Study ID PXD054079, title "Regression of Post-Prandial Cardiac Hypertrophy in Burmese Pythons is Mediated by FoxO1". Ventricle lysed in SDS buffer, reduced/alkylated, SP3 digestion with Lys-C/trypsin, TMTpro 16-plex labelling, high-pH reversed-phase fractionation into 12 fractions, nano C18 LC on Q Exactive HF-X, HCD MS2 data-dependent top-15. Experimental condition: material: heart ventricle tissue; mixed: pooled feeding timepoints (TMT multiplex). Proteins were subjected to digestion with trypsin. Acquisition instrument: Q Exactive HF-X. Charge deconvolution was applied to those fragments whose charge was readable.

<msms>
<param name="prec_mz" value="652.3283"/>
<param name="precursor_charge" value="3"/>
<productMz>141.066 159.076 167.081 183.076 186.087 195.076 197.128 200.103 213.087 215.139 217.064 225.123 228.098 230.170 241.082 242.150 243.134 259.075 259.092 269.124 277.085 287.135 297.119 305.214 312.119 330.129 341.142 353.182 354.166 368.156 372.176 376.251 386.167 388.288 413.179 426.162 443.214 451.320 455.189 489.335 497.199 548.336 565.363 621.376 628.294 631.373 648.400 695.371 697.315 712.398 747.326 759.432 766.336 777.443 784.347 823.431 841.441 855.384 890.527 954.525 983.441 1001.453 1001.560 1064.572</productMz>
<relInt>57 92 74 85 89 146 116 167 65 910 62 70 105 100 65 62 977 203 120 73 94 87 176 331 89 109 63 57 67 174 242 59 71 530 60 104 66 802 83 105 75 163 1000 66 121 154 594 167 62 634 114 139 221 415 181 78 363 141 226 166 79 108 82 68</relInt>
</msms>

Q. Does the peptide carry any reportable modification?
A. The answer is yes: oxidation on M14 and a TMTpro tag on K16.

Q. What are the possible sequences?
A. LEEAGGASSAQLEM[+15.9949]NK[+304.2071] (secure, 99%)

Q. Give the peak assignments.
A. 141.066 internal AS-H2O, 159.076 internal AS, 186.087 internal AGG, 200.103 internal AQ, 215.139 a2, 225.123 b2-H2O, 241.082 internal EE-H2O, 242.150 internal QL, 243.134 b2, 259.075 internal EM[+15.9949]-H2O, 259.092 internal EE, 269.124 internal SAQ-H2O, 277.085 internal EM[+15.9949], 287.135 internal SAQ, 305.214 tag ion, 312.119 internal EEA-H2O, 330.129 internal EEA, 354.166 b3-H2O, 372.176 b3, 443.214 b4, 451.320 y1, 548.336 y2-NH3, 565.363 y2, 628.294 b7, 648.400 y3-CH4SO, 695.371 y3-NH3, 697.315 b8-H2O, 712.398 y3, 777.443 y4-CH4SO, 784.347 b9-H2O, 823.431 y4-H2O, 841.441 y4, 855.384 b10-H2O, 890.527 y5-CH4SO, 954.525 y5, 983.441 b11-H2O, 1001.453 b11, 1064.572 y6-H2O

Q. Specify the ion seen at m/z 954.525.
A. The peak at m/z 954.525 is y5: the last 5 residues (LEMNK), charge 1+.

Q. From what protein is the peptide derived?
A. Myosin heavy chain, cardiac muscle isoform isoform X3 (LOC103050634, A0A9F2QWV4), residues 1240 to 1255.

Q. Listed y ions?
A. y1, y2, y3, y4 and y5.

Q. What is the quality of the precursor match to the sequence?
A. The m/z calculates to 652.3285, so the error is -0.4 ppm.